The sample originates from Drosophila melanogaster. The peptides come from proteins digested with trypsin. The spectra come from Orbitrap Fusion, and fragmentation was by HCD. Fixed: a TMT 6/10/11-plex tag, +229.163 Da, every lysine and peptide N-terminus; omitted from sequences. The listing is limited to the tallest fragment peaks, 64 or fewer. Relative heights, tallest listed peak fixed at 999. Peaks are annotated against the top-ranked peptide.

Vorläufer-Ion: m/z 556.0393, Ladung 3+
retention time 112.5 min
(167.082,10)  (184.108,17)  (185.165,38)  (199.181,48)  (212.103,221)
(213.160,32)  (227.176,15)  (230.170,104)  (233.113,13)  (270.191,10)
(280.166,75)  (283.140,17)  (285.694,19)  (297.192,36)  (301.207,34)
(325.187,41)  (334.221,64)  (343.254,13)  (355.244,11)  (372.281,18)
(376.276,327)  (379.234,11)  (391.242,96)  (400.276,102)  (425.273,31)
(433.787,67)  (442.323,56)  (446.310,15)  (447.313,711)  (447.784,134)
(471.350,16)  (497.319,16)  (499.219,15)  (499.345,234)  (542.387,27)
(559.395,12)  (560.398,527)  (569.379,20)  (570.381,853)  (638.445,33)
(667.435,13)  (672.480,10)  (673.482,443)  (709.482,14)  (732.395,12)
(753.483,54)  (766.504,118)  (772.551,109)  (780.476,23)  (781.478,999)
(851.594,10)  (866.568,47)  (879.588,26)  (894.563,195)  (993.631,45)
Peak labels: 376.28 y1, 447.31 y2, 560.40 y3, 673.48 y4, 772.55 y5, 301.21 b1, 400.28 b2, 499.35 b3, 570.38 b4, 667.44 b5, 781.48 b6, 894.56 b7, 993.63 b8, 542.39 y3-H2O, 372.28 a2, 471.35 a3, 753.48 a6, 866.57 a7, 184.11 internal PN-CO, 185.17 internal IV-CO, 199.18 internal LI-CO, 212.10 internal PN, 213.16 internal IV, 227.18 internal LI, 283.14 internal APN, 325.19 internal PNI, 230.17 whole tag
Best match: AVVAPNIVLIAK
How sure: secure, 99%
PTMs: only the fixed ones
Chemical formula: C73[13C]8H142N16[15N]2O18
Monoisotopic mass: 1665.0959 Da
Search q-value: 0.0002
Neutral mass: 1665.096 Da